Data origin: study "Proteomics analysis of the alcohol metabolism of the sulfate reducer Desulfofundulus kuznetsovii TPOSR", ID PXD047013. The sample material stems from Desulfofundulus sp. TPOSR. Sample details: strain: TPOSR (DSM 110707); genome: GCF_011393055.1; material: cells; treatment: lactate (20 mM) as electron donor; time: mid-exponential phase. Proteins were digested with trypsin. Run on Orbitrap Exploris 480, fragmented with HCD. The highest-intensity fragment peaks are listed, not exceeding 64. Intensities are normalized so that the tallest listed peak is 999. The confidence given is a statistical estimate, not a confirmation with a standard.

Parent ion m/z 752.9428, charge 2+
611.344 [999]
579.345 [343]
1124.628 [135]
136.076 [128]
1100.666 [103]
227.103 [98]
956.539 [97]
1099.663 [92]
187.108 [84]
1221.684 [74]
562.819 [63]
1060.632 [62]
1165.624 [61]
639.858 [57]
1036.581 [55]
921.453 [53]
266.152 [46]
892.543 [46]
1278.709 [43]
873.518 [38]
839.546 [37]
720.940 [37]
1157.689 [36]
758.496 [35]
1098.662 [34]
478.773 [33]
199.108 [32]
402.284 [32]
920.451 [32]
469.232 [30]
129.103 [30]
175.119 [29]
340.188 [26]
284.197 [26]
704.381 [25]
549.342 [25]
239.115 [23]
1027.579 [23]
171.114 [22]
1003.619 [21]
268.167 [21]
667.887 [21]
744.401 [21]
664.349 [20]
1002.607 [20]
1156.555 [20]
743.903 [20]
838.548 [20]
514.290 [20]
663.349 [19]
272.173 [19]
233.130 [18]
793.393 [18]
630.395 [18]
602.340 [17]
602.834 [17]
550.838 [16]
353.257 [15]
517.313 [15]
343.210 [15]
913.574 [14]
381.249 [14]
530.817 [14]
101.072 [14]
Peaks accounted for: y1 (175.119), y2 (272.173), y3 (343.210), y8 (956.539), y8^2 (478.773), y9 (1027.579), y9^2 (514.290), y10 (1124.628), y10^2 (562.819), y11 (1221.684), y11^2 (611.344), y12^2 (667.887), b2 (171.114), b3 (284.197), b4 (381.249), b6 (549.342), y8-CH4SO (892.543), y10-CH4SO (1060.632), y10-CH4SO^2 (530.817), y11-CH4SO (1157.689), y11-CH4SO^2 (579.345), y11-NH3^2 (602.834), a4 (353.257), parent-CH4SO^2 (720.940), int(PPA) (266.152), int(GLP) (268.167), Imm-Q (101.072)
Sequence: IGLPPAPQM(ox)IKAPR, probability 0.95
Modifications: oxidation on M9
Molecular formula: C68H117N19O17S
Calculated mass: 1503.8596 Da
Precursor error: +7.6 ppm
Cleavages seen: 8 of 13
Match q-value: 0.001
From protein: Dissimilatory sulfite reductase alpha subunit (SAMN02745219_00872, A0A1M6D9M2)
Residues whose order the peaks leave open: I1-G2, P7-K11